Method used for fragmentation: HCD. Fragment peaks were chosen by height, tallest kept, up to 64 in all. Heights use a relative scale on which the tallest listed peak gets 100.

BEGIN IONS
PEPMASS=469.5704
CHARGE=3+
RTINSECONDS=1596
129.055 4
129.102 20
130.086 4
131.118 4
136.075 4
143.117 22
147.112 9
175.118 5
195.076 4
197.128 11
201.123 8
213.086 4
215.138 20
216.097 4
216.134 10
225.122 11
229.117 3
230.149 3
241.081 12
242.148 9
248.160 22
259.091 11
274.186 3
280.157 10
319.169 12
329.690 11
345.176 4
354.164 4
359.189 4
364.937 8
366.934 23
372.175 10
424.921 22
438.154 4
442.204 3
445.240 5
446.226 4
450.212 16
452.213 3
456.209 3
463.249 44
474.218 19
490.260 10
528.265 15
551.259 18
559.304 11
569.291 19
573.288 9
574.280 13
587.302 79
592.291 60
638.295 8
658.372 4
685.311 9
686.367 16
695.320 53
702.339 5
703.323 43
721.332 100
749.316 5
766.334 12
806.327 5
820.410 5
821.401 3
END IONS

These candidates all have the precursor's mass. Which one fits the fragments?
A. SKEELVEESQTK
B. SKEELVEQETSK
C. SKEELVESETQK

The peptide is SKEELVEESQTK (A). Tally of matched b and y ions: 11 for A, 9 for B and 9 for C.

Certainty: 0.99
Peak annotations:
* 721.33 = y6
* 587.30 = b5
* 592.29 = y5
* 463.25 = y4
* 703.32 = y6-H2O
* 248.16 = y2
* 129.10 = y1-H2O
* 474.22 = b4
* 569.29 = b5-H2O
* 686.37 = b6
* 574.28 = y5-H2O
* 241.08 = int(EE-H2O)
* 559.30 = a5
* 259.09 = int(EE)
* 372.18 = int(EEL)
* 216.13 = b2
* 147.11 = y1
* 201.12 = int(VE-CO)
* 445.24 = y4-H2O
* 820.41 = y7
* 130.09 = y1-NH3
* 216.10 = int(SQ)
* 345.18 = b3
* 658.37 = a6
* 359.19 = y3-NH3
* 354.16 = int(EEL-H2O)
* 446.23 = y4-NH3
* 229.12 = int(VE)
* 230.15 = y2-H2O
* 456.21 = b4-H2O